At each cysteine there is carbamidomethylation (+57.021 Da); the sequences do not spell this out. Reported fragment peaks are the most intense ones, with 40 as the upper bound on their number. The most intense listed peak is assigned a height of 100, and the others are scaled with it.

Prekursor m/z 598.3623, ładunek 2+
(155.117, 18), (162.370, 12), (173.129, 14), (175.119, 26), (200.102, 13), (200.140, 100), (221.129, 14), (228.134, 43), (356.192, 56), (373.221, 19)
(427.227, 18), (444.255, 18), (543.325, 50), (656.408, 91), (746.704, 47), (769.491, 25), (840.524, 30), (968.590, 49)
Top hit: LNQALLLAPSR, possible, 60% / LQNALLLAPSR, unlikely, 15%
Precursor neutral mass: 1194.710 Da
Assignments (best match): a2 at 200.140 | y6 at 656.408 | b3 at 356.192 | y5 at 543.325 | y9 at 968.590 | b2 at 228.134 | y8 at 840.524 | y1 at 175.119 | y7 at 769.491 | b4 at 427.227 | int(QA) at 200.102

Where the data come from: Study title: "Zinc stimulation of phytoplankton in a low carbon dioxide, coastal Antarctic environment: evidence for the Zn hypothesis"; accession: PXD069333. Protease: trypsin. The data come from Orbitrap Fusion.